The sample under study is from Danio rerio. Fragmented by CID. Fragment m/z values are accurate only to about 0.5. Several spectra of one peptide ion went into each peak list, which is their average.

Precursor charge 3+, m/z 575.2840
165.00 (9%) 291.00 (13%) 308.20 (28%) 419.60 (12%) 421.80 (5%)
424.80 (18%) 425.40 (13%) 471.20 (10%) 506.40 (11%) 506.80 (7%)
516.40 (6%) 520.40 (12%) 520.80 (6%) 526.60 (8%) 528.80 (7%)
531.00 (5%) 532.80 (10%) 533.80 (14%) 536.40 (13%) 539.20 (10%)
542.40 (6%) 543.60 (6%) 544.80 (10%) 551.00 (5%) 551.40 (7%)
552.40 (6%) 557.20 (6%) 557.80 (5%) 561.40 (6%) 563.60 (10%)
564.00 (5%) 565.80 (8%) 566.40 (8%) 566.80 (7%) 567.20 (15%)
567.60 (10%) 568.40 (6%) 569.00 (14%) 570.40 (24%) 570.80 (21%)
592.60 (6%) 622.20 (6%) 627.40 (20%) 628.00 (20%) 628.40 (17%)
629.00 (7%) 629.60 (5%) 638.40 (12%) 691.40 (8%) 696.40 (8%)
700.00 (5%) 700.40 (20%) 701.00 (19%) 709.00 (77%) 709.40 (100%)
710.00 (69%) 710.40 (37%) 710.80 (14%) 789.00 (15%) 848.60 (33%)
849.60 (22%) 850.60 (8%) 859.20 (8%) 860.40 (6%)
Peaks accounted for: 308.20 = b2; 424.80 = y7^2+; 425.40 = y3; 471.20 = b3; 506.40 = y8^2+; 526.60 = y13^3+; 539.20 = y4; 567.20 = b4-18; 570.40 = y10^2+; 627.40 = y11^2+; 638.40 = y5; 696.40 = b6-17; 709.00 = y12^2+; 789.00 = y13^2+; 848.60 = y7; 849.60 = y7 13C
Candidate peptides:
1. FC(+57.02)YNGAYPLVNHLR (confident, 99%)
Formula: C79H114N22O20S; Cleavages seen: 9 of 13; Order taken from the database: G5-A6, P8-L9, H12-R14